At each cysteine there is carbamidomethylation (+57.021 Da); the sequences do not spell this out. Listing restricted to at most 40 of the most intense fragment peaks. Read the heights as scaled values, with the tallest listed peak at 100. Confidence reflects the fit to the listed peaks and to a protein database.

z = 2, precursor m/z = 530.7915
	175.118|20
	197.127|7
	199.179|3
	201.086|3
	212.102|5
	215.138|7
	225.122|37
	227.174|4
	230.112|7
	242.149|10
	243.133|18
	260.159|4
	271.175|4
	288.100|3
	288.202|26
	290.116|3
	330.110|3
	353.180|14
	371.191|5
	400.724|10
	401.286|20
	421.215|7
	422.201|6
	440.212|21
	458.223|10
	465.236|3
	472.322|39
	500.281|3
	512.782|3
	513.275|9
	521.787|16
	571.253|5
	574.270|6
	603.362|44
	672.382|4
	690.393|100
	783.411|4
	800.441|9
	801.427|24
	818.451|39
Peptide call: [Formyl]-LTQSMAIIR [high]
Elemental formula: C45H81N13O14S; Monoisotopic mass: 1059.5747 Da; Matched intensity: 87%; Cleavages seen: 7 of 8; Source protein: Glutathione S-transferase class-mu 26 kDa isozyme (P08515); Position in protein: 65-73; Taxon: Schistosoma japonicum; Neutral mass: 1059.568 Da; Order not shown by the fragments: L1-T2
Assignments:
	175.118|20 y1
	197.127|7 ?
	199.179|3 int. II-CO
	201.086|3 ?
	212.102|5 int. TQ-H2O
	215.138|7 a2
	225.122|37 b2-H2O
	227.174|4 int. II
	230.112|7 int. TQ
	242.149|10 ?
	243.133|18 b2
	260.159|4 ?
	271.175|4 y2-NH3
	288.100|3 ?
	288.202|26 y2
	290.116|3 int. SMA
	330.110|3 ?
	353.180|14 b3-H2O
	371.191|5 b3
	400.724|10 y7-H2O 2+
	401.286|20 y3
	421.215|7 ?
	422.201|6 ?
	440.212|21 b4-H2O
	458.223|10 b4
	465.236|3 ?
	472.322|39 y4
	500.281|3 ?
	512.782|3 ?
	513.275|9 ?
	521.787|16 prec-H2O 2+
	571.253|5 b5-H2O
	574.270|6 ?
	603.362|44 y5
	672.382|4 y6-H2O
	690.393|100 y6
	783.411|4 ?
	800.441|9 y7-H2O
	801.427|24 y7-NH3
	818.451|39 y7

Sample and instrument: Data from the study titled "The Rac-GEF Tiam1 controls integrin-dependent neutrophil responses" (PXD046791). This sample is of Mus musculus origin. The study asks how the Rac-GEF Tiam1 controls neutrophil adhesion, migration and effector responses. Proteins binding nucleotide-free GST-Rac1-G15A were pulled down from fMLP-stimulated wild type and Tiam1 knockout mouse neutrophils and identified by mass spectrometry. Sample conditions: material: neutrophils; treatment: fMLP; bait GST-Rac1-G15A; extract: GST-Rac1-G15A pull-down, high-pH reversed-phase fractions. The digestion used trypsin. Fragmentation by HCD; spectra measured on Orbitrap Fusion Lumos.